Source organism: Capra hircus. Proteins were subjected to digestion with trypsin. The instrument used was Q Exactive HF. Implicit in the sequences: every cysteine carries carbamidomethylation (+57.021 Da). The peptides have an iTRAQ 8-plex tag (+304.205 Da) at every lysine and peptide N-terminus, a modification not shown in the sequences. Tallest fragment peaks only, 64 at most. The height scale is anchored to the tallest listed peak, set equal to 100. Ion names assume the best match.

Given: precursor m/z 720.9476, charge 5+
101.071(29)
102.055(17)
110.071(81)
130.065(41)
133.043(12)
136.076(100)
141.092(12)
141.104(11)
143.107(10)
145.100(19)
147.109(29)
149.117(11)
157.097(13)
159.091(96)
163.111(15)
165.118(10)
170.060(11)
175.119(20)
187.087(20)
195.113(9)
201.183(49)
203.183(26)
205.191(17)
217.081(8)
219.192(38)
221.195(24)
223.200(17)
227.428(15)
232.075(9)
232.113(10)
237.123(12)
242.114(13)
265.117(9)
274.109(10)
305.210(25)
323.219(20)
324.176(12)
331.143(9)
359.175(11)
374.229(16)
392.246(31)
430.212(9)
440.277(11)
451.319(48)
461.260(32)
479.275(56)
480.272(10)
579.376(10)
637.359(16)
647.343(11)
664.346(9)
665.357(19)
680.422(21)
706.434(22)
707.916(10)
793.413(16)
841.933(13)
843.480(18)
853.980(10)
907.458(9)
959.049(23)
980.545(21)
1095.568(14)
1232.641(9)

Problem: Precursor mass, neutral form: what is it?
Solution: 3599.702 Da = 5 × (m/z − 1.00728).

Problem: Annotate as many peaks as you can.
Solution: 451.319 y1+ | 579.376 y2+ | 680.422 y3+ | 843.480 y4+ | 980.545 y5+ | 1095.568 y6+ | 1232.641 y7+ | 841.933 y11++ | 907.458 y12++ | 392.246 b1+ | 479.275 b2+ | 665.357 b3+ | 793.413 b4+ | 664.346 y8-H2O++ | 461.260 b2-H2O+ | 647.343 b3-H2O+ | 637.359 a3+ | 217.081 int(DT) | 232.075 int(AC) | 237.123 int(TY-CO) | 265.117 int(TY) | 331.143 int(ACV) | 359.175 int(CVV) | 430.212 int(ACVV) | 101.071 Imm-Q | 102.055 Imm-E | 110.071 Imm-H | 133.043 Imm-C(cam) | 136.076 Imm-Y | 159.091 Imm-W | 305.210 tag ion

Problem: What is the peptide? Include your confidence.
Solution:
1) SSWQEGDTYACVVMHEALHN(deam)HYTQK | near certain, 99%

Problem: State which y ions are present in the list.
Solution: y1, y2, y3, y4, y5, y6, y7, y11 and y12.

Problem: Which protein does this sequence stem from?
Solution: Ig-like domain-containing protein (A0A452F074), residues 308 to 332; number of other genes with the same peptide: 3.